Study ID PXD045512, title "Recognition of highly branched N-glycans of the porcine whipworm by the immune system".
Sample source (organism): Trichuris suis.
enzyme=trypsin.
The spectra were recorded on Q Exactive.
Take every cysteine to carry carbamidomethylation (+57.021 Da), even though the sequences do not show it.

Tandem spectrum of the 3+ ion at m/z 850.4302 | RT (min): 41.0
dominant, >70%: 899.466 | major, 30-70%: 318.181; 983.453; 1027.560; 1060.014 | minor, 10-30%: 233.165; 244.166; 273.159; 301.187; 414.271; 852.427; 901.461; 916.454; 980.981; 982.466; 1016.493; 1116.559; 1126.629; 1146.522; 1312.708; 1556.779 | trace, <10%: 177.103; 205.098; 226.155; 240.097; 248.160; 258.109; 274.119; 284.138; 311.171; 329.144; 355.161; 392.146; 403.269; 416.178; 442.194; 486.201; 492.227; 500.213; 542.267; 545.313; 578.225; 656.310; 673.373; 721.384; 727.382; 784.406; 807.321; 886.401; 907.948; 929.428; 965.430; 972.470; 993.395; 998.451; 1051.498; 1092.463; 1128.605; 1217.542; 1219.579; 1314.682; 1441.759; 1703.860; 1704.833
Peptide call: LGFLSAEQFDEWVKPEQMLGPK, 0.99
Chemical formula: C118H177N27O34S
Intensity explained: 71%
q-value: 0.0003
Peak identities:
GF-CO internal: 177.103
GF internal: 205.098
y2-H2O+: 226.155
EQ-H2O internal: 240.097
y2+: 244.166
EQ internal: 258.109
y5++: 273.159
y3+: 301.187
b3+: 318.181
AEQ internal: 329.144
PEQ internal: 355.161
FDE internal: 392.146
y4+: 414.271
SAEQ internal: 416.178
PEQM internal: 486.201
y5+: 545.313
FDEW internal: 578.225
PEQMLG internal: 656.310
y6+: 673.373
y12++: 721.384
y7-H2O+: 784.406
y14++: 852.427
y8+: 899.466
y15-NH3++: 907.948
y15++: 916.454
y16-NH3++: 972.470
y16++: 980.981
y17++: 1016.493
y9+: 1027.560
y18-NH3++: 1051.498
y18++: 1060.014
y19++: 1116.559
y10+: 1126.629
y11+: 1312.708
y12+: 1441.759
y13+: 1556.779
y14+: 1703.860